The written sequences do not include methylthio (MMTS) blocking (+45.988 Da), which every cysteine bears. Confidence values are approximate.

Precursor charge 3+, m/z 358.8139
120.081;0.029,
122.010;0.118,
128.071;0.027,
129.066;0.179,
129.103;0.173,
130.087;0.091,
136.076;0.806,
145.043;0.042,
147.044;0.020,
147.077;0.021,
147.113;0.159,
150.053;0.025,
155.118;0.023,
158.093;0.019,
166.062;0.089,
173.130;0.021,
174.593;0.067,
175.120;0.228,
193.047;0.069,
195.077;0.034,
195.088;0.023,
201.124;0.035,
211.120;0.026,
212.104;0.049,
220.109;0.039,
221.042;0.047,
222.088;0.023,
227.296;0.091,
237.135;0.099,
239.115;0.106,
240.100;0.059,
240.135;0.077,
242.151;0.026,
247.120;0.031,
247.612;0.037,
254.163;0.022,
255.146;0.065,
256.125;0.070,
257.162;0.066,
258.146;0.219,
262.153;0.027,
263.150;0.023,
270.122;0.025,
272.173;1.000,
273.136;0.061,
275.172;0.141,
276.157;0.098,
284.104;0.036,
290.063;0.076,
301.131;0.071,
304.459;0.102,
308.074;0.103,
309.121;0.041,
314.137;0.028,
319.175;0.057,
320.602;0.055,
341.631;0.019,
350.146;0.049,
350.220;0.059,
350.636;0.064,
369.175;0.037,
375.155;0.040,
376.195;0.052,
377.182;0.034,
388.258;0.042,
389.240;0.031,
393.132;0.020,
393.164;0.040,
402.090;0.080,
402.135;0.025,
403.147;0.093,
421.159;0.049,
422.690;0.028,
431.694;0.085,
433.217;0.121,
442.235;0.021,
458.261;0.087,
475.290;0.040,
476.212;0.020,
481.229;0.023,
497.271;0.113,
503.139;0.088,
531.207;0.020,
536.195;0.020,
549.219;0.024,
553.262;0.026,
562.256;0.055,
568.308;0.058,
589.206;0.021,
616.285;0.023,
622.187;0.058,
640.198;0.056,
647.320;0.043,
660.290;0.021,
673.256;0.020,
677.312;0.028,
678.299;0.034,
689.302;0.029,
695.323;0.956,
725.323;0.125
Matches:
#1 YHTHCDPR	0.95
PTMs: only the fixed ones; Calculated mass: 1073.4171 Da; Error: +2.6 ppm; Cleavages seen: 6 of 7; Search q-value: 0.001; Measured neutral mass: 1073.420 Da
Peak annotations: 136.08 immonium Y, 158.09 y1-NH3, 175.12 y1, 254.16 y2-H2O, 255.15 y2-NH3, 270.12 b4 2+, 272.17 y2, 273.14 a2, 301.13 b2, 304.46 y7 3+, 393.13 b6-H2O 2+, 402.09 internal-HCD, 402.14 b6 2+, 503.14 internal-THCD, 536.20 y4, 673.26 y5

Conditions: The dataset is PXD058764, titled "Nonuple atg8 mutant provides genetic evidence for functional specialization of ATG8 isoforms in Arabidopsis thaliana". Taxon: Arabidopsis thaliana. Experimental condition: strain: Col-0; material: seedlings, 7-day-old; extract: streptavidin pull-down of biotinylated proteins, on-bead trypsin digest. Protease: trypsin. MS/MS on Orbitrap Exploris 480, fragmentation by HCD.